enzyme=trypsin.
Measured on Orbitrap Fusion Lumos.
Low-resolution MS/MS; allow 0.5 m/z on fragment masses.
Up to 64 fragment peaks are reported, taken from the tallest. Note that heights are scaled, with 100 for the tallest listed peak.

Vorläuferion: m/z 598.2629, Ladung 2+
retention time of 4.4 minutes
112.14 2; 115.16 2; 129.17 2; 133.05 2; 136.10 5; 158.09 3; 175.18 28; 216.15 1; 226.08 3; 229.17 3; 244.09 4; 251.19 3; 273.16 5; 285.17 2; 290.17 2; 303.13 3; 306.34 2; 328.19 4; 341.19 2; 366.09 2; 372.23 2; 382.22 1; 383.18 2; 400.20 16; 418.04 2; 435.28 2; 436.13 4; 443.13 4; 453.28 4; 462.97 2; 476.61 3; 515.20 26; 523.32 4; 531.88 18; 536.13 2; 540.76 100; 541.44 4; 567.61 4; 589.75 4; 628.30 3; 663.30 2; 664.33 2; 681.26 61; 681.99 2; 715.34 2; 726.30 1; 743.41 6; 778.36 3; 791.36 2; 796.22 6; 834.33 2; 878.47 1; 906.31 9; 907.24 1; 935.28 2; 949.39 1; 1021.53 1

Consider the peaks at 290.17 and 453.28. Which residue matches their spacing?
Observed 163.11, residue mass 163.06, matched to tyrosine (Y).

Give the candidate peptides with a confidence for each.
DQRDPMYDR, secure

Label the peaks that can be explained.
136.10 = immonium Y; 158.09 = y1-NH3; 175.18 = y1; 226.08 = b2-H2O; 244.09 = b2; 273.16 = y2-NH3; 290.17 = y2; 341.19 = y5²⁺; 400.20 = b3; 436.13 = y3-NH3; 453.28 = y3; 515.20 = b4; 531.88 = y8-H2O²⁺; 540.76 = y8²⁺; 663.30 = y5-H2O; 681.26 = y5; 743.41 = b6; 778.36 = y6-H2O; 796.22 = y6; 906.31 = b7; 907.24 = b7+i

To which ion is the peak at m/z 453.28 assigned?
Assignment for m/z 453.28: y3, i.e. the last 3 residues (YDR), charge 1+.

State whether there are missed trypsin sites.
n = 1; after R3.

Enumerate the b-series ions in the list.
b2, b3, b4, b6 and b7.